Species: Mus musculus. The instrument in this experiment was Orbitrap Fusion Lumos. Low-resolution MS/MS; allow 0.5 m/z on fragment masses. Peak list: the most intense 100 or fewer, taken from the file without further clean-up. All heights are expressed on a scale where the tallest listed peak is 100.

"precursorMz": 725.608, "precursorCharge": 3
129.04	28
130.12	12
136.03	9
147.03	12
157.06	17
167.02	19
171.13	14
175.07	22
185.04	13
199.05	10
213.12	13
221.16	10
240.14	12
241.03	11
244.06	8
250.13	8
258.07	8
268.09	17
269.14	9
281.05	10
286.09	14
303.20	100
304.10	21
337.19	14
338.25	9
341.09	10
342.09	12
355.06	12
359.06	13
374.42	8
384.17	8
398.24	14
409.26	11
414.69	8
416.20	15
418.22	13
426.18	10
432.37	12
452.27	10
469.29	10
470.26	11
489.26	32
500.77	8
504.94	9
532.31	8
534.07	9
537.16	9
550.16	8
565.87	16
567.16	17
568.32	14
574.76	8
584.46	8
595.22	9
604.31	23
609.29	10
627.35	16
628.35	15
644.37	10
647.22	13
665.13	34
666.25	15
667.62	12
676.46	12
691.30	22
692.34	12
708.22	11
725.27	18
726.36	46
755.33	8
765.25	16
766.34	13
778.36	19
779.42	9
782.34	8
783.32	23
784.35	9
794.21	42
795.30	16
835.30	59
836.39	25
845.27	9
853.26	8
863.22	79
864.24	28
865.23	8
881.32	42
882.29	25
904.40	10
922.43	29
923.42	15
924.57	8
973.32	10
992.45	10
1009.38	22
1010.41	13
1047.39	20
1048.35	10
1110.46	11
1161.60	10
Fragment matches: 175.07 = y1+, 303.20 = y2+, 418.22 = y3+, 489.26 = y4+, 604.31 = y5+, 691.30 = y6+, 778.36 = y7+, 835.30 = y8+, 922.43 = y9+, 1009.38 = y10+, 1110.46 = y11+, 268.09 = b2+, 550.16 = b4+, 665.13 = b5+, 794.21 = b6+, 881.32 = b7+, 627.35 = b11++, 904.40 = y9-H2O+, 250.13 = b2-H2O+, 337.19 = b3-H3PO4+, 647.22 = b5-H2O+, 783.32 = b7-H3PO4+, 863.22 = b7-H2O+, 1047.39 = b9-H2O+, 574.76 = b10-H2O++, 240.14 = a2+, 853.26 = a7+, 666.25 = b5+ isotope, 692.34 = y6+ isotope, 779.42 = y7+ isotope, 784.35 = b7-H3PO4+ isotope, 795.30 = b6+ isotope, 836.39 = y8+ isotope, 882.29 = b7+ isotope, 923.42 = y9+ isotope, 1010.41 = y10+ isotope
Putative IDs:
1. [Ammonia-loss]-QRS[Phospho]DDESPSTSSGSSDADQR | 98%
Modified residues: ammonia loss on the N-terminus and phosphorylation on S3 | Formula: C78H124N27O44P | Theoretical neutral mass: 2173.8033 Da | Share of listed intensity explained: 52% | Backbone bonds with an ion: 16 of 19 | Taxon: Mus musculus | Precursor neutral mass: 2173.802 Da